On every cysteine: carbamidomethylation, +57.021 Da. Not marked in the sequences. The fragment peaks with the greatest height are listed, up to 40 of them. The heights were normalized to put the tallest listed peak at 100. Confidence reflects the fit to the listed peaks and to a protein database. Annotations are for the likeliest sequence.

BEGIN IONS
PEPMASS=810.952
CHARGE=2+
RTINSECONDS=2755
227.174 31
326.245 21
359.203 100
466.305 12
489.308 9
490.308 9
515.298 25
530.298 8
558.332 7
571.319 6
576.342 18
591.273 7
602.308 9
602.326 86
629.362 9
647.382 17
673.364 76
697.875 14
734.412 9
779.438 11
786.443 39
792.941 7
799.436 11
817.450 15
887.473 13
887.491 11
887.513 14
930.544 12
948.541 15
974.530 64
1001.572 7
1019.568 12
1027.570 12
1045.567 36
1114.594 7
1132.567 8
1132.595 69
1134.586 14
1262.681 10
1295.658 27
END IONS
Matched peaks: 359.20 -> y3 | 515.30 -> y5 | 602.33 -> y6 | 673.36 -> y7 | 786.44 -> y8 | 887.49 -> y9 | 974.53 -> y10 | 697.88 -> y13++ | 227.17 -> b2 | 647.38 -> b5 | 734.41 -> b6 | 948.54 -> b8 | 1019.57 -> b9 | 817.45 -> b7-H2O | 930.54 -> b8-H2O | 1001.57 -> b9-H2O
Best candidate: LIYRTSTLASGVPSR
How sure: high
Calculated mass: 1619.8995 Da
Share of listed intensity explained: 60%
Bonds covered: 8 of 14
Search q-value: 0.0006
Neutral mass: 1619.889 Da
Residues whose order the peaks leave open: Y3-T5, G11-V12, P13-R15

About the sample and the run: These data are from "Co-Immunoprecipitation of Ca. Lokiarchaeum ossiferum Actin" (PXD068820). In terms of species, the sample is from Candidatus Lokiarchaeum ossiferum. Conditions of this sample: material: formaldehyde-crosslinked cell lysate; treatment: anti-Lokiactin antibody pull-down; extract: immunoprecipitation, on-bead digest. The proteins underwent trypsin digestion. Spectrometer: timsTOF HT.